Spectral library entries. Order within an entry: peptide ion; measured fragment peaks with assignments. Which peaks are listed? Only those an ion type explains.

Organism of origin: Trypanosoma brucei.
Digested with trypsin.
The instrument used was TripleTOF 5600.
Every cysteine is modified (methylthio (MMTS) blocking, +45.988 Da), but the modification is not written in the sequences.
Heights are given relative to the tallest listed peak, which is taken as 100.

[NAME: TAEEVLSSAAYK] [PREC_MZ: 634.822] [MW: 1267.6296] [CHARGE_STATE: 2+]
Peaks
145.0983(10.8) a2
173.0932(16.4) b2
241.0827(2.4) int EE-H2O
259.0935(8.9) int EE
284.1257(2.4) b3-H2O
302.1358(15.5) b3
310.1771(8.9) y2
330.1303(4.4) int AEE
340.1515(4.8) int EEV-H2O
358.1614(6.2) int EEV
370.1981(3.0) y7^2
381.2122(7.2) y3
403.1828(2.8) a4
413.1666(4.5) b4-H2O
431.1770(24.8) b4
452.2482(7.3) y4
502.2490(6.7) a5
512.2345(7.1) b5-H2O
530.2454(23.1) b5
539.2818(19.1) y5
548.7794(8.9) y10^2
625.3206(3.6) b6-H2O
625.8123(9.5) prec-H2O^2
626.3138(70.9) y6
643.3290(12.1) b6
730.3639(4.0) b7
739.3968(100.0) y7
838.4656(52.2) y8
949.4984(2.8) y9-H2O
959.4621(3.0) b10
967.5066(45.7) y9
1078.5372(8.0) y10-H2O
1096.5505(55.2) y10
1167.5858(3.5) y11
Confidence: firm, 99%

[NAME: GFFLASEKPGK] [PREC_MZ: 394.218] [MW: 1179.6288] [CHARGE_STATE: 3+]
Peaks
120.0811(21.6) imm F
129.1038(2.7) y1-H2O
157.1310(1.0) int LA-CO
177.1039(29.5) a2
185.1319(1.3) int LA
205.0977(12.6) b2
233.1667(19.2) int FL-CO
261.1600(14.1) int FL
301.1882(8.2) y3
323.1817(1.9) y6^2
332.1971(2.3) int FLA
352.1666(4.4) b3
415.2458(12.3) y8^2
416.2107(1.7) int ASEK
419.2295(1.7) int FLAS
429.2814(5.1) y4
465.2578(1.7) b4
562.3041(1.1) y10^2
645.3527(18.9) y6
698.3759(4.2) y7-H2O
716.3929(6.9) y7
829.4923(2.9) y8
958.5459(1.7) y9-H2O
976.5456(100.0) y9
1123.6193(2.6) y10
Confidence: firm, 99%